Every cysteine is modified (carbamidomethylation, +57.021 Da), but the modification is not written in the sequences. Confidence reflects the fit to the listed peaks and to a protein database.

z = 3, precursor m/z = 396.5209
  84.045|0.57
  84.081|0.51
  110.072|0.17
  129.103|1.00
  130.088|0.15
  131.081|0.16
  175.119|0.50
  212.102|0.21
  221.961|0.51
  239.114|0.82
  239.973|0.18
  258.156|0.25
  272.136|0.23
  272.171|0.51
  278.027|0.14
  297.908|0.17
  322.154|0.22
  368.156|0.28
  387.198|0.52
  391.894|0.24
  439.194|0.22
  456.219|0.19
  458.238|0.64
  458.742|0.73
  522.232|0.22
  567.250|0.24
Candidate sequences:
  THEAQVAEM[+15.9949]R (high, 99%)
Molecular formula: C47H78N16O18S; Mass error: +0.7 ppm; Explained intensity: 48%; Bond coverage: 7 of 9; Residues the ladder does not order: T1-H2, A7-E8
Annotation:
  84.045|0.57 [E-H2O immonium]
  84.081|0.51 [?]
  110.072|0.17 [H immonium]
  129.103|1.00 [?]
  130.088|0.15 [?]
  131.081|0.16 [?]
  175.119|0.50 [y(1)]
  212.102|0.21 [?]
  221.961|0.51 [?]
  239.114|0.82 [b(2)]
  239.973|0.18 [?]
  258.156|0.25 [y(2)-CH4SO]
  272.136|0.23 [?]
  272.171|0.51 [?]
  278.027|0.14 [?]
  297.908|0.17 [?]
  322.154|0.22 [y(2)]
  368.156|0.28 [b(3)]
  387.198|0.52 [y(3)-CH4SO]
  391.894|0.24 [?]
  439.194|0.22 [b(4)]
  456.219|0.19 [?]
  458.238|0.64 [y(4)-CH4SO]
  458.742|0.73 [?]
  522.232|0.22 [y(4)]
  567.250|0.24 [b(5)]

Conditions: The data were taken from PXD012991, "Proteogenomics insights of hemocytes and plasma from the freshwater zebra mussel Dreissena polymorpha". Species sampled: Dreissena polymorpha. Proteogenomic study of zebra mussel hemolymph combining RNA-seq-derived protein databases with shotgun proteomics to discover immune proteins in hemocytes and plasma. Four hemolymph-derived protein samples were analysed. The proteins were cleaved with trypsin. Instrument | Q Exactive.